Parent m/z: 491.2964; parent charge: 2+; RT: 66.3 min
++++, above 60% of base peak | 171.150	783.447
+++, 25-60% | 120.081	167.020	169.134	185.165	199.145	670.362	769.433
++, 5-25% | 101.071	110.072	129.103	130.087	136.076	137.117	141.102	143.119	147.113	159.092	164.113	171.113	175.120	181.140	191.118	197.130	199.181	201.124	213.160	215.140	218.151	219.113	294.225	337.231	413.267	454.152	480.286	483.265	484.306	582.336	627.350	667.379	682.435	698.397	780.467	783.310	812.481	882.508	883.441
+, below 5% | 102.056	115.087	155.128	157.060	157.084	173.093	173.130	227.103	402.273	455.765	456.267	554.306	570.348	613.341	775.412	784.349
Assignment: VVLGEFGVR(+6) [0.99]
Mods: a heavy SILAC label on R9
Mass error: +3.3 ppm
Bonds covered: 7 of 8
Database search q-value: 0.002
Organism: Homo sapiens
Order taken from the database: G7-V8
Matched peaks: 181.140 y1+; 337.231 y3+; 484.306 y4+; 613.341 y5+; 670.362 y6+; 783.447 y7+; 882.508 y8+; 199.145 b2+; 164.113 y1-NH3+; 480.286 b5-H2O+; 627.350 b6-H2O+; 171.150 a2+; 143.119 LG-CO internal; 171.113 LG internal; 185.165 VL-CO internal; 213.160 VL internal; 102.056 E immonium; 120.081 F immonium

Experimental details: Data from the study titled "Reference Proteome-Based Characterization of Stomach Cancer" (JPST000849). The sample was taken from Homo sapiens. The sample: strain: SNU-16; material: cells; health: stomach cancer; fraction: fraction 6. Proteins were proteolysed with trypsin. Spectra from Q Exactive, fragmentation method HCD.